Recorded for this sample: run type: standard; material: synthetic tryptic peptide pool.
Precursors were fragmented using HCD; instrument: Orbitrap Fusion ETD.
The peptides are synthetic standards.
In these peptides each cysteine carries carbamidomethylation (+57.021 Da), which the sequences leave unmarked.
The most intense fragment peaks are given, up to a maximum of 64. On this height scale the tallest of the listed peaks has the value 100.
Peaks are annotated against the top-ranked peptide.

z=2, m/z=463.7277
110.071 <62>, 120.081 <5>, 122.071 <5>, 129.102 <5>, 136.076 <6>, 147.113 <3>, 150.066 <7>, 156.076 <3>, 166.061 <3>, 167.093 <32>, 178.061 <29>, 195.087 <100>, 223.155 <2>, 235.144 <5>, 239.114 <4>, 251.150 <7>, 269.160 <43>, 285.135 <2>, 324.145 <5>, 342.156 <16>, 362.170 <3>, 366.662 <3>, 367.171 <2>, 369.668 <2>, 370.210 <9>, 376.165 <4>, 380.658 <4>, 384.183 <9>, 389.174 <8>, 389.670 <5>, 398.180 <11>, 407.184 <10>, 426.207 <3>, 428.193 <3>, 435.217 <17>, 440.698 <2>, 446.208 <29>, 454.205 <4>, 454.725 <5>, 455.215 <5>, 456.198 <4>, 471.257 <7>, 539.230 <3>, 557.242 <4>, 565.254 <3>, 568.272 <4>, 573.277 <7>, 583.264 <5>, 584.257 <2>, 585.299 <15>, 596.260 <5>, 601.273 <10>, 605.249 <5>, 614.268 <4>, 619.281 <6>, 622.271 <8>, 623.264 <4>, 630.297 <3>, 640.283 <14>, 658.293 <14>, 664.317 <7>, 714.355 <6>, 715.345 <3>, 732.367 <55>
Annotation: 269.160 y2, 370.210 y3, 471.257 y4, 585.299 y5, 732.367 y6, 435.217 y7(2+), 195.087 b2, 342.156 b3, 456.198 b4, 557.242 b5, 658.293 b6, 398.180 b7(2+), 251.150 y2-H2O, 568.272 y5-NH3, 714.355 y6-H2O, 715.345 y6-NH3, 426.207 y7-H2O(2+), 324.145 b3-H2O, 539.230 b5-H2O, 640.283 b6-H2O, 389.174 b7-H2O(2+), 389.670 b7-NH3(2+), 167.093 a2, 630.297 a6, 454.725 precursor-H2O(2+), 455.215 precursor-NH3(2+), 239.114 int. TH, 285.135 int. HF, 454.205 int. NTTH, 110.071 H immonium, 120.081 F immonium
Rank 1: GHFNTTHL, near certain
Chemical formula: C41H59N13O12; Precursor mass error: +0.3 ppm; Cleavages seen: 7 of 7; Residues the ladder does not order: none